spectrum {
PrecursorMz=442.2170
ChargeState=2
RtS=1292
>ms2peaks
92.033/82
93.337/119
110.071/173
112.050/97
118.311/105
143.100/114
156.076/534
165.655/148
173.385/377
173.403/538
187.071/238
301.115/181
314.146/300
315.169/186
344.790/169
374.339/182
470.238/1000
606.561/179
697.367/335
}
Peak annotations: {"y1": 156.076, "y3": 314.146, "y5": 470.238, "y8": 697.367, "b2": 187.071, "b4": 301.115, "GVSA internal": 315.169, "imm H": 110.071}
Interpretation: ADGGIGVSAH
Reliability: almost certain
Molecular formula: C36H58N12O14
Calculated mass: 882.4195 Da
Precursor mass error: -0.1 ppm
Matched intensity: 58%
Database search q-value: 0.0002
Protein: Cytochrome aa3 subunit 3 (FEAC_24980, A0A0D8FRA8)
Protein positions: 175-184
Species: Ferrimicrobium acidiphilum
Measured neutral mass: 882.419 Da
Specificity: one end was not made by the enzyme

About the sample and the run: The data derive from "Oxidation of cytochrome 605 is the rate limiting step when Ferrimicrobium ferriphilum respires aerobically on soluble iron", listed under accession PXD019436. The biological source of the sample is Ferrimicrobium acidiphilum DSM 19497. Conditions of this sample: run type: fraction series; strain: DSM 19497; material: cells; fraction: basic reverse phase fraction 02. Protease for the digest: trypsin. For these measurements the instrument was Orbitrap Fusion and fragmentation was done by HCD.